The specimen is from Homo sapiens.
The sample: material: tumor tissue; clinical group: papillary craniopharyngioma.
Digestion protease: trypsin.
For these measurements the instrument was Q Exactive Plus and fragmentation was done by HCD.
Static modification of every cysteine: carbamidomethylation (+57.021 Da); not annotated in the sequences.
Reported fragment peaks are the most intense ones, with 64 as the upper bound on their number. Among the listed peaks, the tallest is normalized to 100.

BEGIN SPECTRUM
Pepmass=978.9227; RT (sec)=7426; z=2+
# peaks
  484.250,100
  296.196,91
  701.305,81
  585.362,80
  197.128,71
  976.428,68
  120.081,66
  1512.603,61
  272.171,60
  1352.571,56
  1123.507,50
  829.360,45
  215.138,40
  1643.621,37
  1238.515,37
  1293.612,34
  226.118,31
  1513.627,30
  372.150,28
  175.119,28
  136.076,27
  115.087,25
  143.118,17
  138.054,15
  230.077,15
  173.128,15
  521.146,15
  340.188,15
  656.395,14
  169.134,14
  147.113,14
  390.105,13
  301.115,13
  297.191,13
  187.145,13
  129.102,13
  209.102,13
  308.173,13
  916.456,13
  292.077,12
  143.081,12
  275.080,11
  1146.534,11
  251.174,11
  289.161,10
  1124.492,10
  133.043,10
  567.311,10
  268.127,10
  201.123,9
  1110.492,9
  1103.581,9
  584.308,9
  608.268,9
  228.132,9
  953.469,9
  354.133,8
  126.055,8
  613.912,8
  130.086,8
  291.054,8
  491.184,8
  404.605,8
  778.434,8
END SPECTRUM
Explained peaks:
ion	m/z
F immonium	120.081
C(cam) immonium	133.043
internal TV-CO	173.128
a2	187.145
b2-H2O	197.128
internal TV	201.123
b2	215.138
internal ND	230.077
y2	272.171
internal CN	275.080
internal MC	292.077
b3-H2O	296.196
internal CND	390.105
y4	484.250
internal MCND	521.146
y6	701.305
y7	829.360
y8	976.428
b9-H2O	1110.492
y9	1123.507
y10	1238.515
y11	1352.571
y12	1512.603
y13	1643.621
Suggested sequence: ITVMCNDFFQGCPDRP [99%]
Modified residues: only the fixed ones
Elemental formula: C83H125N23O26S3
Mass error: -1.0 ppm
Backbone bonds with an ion: 11 of 15
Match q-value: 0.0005
Protein match: Protein S100-A2 (S100A2, P29034)
Residues: 83-98
Measured neutral mass: 1955.831 Da
Order not shown by the fragments: I1-T2, G11-C12, P13-D14, R15-P16